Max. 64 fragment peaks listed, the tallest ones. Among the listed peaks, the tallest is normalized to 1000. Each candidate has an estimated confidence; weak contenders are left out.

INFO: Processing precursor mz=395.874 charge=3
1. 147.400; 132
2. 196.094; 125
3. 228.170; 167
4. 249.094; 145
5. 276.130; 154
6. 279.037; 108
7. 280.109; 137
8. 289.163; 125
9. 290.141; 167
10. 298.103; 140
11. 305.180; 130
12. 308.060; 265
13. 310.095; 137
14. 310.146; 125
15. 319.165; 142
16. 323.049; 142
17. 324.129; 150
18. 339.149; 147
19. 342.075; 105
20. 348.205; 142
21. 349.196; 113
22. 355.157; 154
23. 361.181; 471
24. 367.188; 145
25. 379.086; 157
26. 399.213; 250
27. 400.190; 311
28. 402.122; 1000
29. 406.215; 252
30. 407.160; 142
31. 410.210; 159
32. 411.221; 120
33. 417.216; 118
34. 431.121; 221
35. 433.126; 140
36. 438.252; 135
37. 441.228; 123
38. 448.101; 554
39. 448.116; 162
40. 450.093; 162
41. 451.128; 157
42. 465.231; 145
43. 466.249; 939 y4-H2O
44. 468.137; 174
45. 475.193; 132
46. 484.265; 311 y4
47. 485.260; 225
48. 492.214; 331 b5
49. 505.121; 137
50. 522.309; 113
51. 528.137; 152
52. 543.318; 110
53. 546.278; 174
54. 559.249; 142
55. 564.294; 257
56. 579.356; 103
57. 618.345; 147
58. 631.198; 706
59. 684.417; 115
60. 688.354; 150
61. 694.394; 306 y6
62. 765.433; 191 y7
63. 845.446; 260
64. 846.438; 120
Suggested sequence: HDPAAPIAHTR
Match probability: 85%
Next best: none in contention
Mods: none
Molecular formula: C51H80N18O15
Cleavages seen: 3 of 10
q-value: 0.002
Organism: Caulobacter vibrioides
Measured neutral mass: 1184.600 Da
Residues the ladder does not order: H1-A4, P6-I7, A8-R11

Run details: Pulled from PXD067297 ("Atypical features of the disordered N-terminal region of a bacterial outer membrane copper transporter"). The sample was taken from Caulobacter vibrioides NA1000. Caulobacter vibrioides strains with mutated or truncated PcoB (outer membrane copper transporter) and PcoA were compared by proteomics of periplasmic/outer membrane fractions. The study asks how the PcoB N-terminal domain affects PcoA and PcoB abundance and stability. Experimental condition: strain: NA1000; medium: PYE. Digestion was done with trypsin. These spectra were measured on timsTOF Pro.